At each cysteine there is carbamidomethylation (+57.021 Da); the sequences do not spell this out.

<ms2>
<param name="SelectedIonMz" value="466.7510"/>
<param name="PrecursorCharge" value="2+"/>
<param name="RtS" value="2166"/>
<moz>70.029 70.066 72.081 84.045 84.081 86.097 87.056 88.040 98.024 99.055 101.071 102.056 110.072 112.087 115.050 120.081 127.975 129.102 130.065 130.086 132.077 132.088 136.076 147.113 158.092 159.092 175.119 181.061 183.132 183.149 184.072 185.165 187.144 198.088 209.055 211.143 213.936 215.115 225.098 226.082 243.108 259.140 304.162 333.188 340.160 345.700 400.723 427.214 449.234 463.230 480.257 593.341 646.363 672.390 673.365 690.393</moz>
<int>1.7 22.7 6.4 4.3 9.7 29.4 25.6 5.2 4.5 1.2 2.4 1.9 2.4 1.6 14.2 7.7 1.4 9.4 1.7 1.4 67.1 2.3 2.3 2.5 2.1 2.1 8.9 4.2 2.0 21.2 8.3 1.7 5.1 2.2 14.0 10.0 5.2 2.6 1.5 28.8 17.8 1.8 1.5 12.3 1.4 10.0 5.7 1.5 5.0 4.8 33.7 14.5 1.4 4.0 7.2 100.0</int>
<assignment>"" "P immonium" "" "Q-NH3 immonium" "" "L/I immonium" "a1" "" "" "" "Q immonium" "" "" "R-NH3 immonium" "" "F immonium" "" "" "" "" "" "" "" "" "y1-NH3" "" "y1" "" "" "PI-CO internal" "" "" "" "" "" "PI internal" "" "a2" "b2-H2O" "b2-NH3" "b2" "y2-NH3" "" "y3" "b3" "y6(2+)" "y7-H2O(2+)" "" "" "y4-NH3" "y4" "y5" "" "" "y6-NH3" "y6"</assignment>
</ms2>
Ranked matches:
1) NQPIFGTR, confident, 99%
Formula: C41H65N13O12; Share of listed intensity explained: 66%; Bonds covered: 5 of 7; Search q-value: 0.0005; Neutral mass: 931.487 Da; Residues whose order the peaks leave open: N1-Q2, G6-T7

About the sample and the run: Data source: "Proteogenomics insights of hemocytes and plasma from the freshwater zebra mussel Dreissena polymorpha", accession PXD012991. The sample is from Dreissena polymorpha. Protease used: trypsin. Instrument of acquisition: Q Exactive.